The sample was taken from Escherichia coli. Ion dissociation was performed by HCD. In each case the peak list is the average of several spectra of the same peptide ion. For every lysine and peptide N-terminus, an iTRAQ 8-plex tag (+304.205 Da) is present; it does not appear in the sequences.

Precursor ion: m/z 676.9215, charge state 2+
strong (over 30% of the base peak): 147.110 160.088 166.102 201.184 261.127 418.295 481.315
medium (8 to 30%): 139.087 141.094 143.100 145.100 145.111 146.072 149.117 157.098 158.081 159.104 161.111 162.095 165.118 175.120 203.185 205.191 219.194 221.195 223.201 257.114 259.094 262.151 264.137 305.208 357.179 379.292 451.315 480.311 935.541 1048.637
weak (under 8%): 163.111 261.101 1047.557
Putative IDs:
1. LLADNAK: very likely, 90%
Elemental formula: C46[13C]14H105N15[15N]2O17
Explained intensity: 9%
Bond coverage: 2 of 6
Protein match: Probable ATP-binding protein YbiT (ybiT, P0A9U3)
Protein's organism: Escherichia coli
Order not fixed by the main ion series: L2-A6
Peaks accounted for: y1 451.32, y6 935.54, b1 418.30, tag ion 305.21